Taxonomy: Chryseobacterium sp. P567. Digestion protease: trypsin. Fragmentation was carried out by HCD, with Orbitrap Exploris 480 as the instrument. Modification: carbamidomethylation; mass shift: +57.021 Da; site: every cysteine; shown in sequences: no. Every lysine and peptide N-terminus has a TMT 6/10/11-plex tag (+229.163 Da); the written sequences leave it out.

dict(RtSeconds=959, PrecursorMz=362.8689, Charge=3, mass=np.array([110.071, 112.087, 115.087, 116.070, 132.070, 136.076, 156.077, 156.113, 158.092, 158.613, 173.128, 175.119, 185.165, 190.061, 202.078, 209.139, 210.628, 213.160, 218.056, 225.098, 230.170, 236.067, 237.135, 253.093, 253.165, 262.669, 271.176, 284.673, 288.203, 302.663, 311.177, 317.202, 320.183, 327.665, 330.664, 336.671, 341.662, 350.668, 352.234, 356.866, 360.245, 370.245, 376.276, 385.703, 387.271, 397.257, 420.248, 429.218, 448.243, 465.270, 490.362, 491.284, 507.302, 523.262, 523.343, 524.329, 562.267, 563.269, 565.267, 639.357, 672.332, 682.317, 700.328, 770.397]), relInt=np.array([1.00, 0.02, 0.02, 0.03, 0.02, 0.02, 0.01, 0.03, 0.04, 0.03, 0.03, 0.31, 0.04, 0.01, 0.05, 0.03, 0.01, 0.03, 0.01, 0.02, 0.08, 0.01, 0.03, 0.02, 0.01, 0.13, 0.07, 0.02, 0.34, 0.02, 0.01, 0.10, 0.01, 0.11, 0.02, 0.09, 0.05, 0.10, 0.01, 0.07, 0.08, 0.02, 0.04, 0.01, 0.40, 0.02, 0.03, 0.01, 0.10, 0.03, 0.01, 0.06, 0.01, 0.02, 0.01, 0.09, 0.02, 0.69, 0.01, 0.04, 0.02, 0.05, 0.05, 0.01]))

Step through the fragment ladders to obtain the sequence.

The precursor ion (m/z 362.8689, charge 3+) has a neutral mass of 1085.585 Da.

y ladder as read from the C-terminus, with water plus a proton (19.018) as the base:
y1 175.119: +156.101 = R
y2 288.203: +113.084 = L/I
y3 387.271: +99.068 = V
y4 524.329: +137.058 = H
y5 639.357: +115.028 = a gap consistent with D
y6 770.397: +131.040 = M
Beyond the last y ion, up to the whole peptide (MH+): 316.20 = S with the terminal +229.16

b series, N-terminal end first, starting from the mass of a proton (1.007):
b1 317.202: +316.195 = S with the terminal +229.16
b2 448.243: +131.041 = M
b3 563.269: +115.026 = a gap consistent with D
b4 700.328: +137.059 = H
Last b -> MH+ - H2O (whole peptide): 368.25 = an open gap

From these steps alone: SM[gap 115.026]HVLR. Mass does not tell L from I, so L stands for either.

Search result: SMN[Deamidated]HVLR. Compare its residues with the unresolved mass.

115.026 = N[Deamidated] (calculated 115.027)
Whole peptide: calculated 1085.585 Da, measured 1085.585.

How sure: 0.99
Matched peaks: 110.071 immonium H, 112.087 immonium R-NH3, 158.092 y1-NH3, 175.119 y1, 185.165 internal-VL-CO, 209.139 internal-HV-CO, 213.160 internal-VL, 225.098 internal-N[Deamidated]H-CO, 230.170 intact tag, 237.135 internal-HV, 253.093 internal-N[Deamidated]H, 262.669 y4^2+, 271.176 y2-NH3, 288.203 y2, 317.202 b1, 320.183 y5^2+, 341.662 b4-H2O^2+, 350.668 b4^2+, 356.866 prec-H2O^3+, 370.245 y3-NH3, 385.703 y6^2+, 387.271 y3, 420.248 a2, 448.243 b2, 507.302 y4-NH3, 524.329 y4, 563.269 b3, 639.357 y5, 672.332 a4, 682.317 b4-H2O, 700.328 b4, 770.397 y6